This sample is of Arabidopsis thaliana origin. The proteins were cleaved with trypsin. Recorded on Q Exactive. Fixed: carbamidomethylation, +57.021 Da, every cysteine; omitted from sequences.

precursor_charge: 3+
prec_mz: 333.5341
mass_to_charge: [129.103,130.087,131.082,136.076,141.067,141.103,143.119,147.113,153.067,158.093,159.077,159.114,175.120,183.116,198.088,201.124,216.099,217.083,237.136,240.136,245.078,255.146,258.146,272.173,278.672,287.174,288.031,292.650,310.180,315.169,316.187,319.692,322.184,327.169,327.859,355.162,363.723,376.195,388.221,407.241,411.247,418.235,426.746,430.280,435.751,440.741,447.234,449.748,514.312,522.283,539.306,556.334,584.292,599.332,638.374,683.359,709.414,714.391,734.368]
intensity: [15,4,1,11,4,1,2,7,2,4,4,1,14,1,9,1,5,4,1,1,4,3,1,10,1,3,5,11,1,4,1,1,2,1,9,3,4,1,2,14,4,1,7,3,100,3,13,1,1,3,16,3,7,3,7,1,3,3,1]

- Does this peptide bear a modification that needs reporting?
  Modifications to report: none.

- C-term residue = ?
  R (arginine).

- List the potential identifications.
  1. KGSAVQRPR: 99%

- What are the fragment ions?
  131.082: int SA-CO
141.067: int SA-H2O
158.093: y1-NH3
159.077: int SA
175.120: y1
198.088: int GSA-H2O
216.099: int GSA
240.136: int SAV-H2O
255.146: b3-H2O
258.146: int SAV
272.173: y2
278.672: y4²⁺
315.169: int GSAV
319.692: y5-NH3²⁺
327.169: b4-NH3
327.859: precursor-NH3³⁺
363.723: y6²⁺
407.241: y7²⁺
411.247: y3-NH3
426.746: y8-H2O²⁺
435.751: y8²⁺
539.306: y4-NH3
556.334: y4
638.374: y5-NH3
709.414: b7-H2O

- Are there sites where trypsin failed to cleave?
  Yes, 1; the enzyme did not cut after K1.

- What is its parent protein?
  Small ribosomal subunit protein eS7y (RPS7B, Q9M885), residues 107 to 115.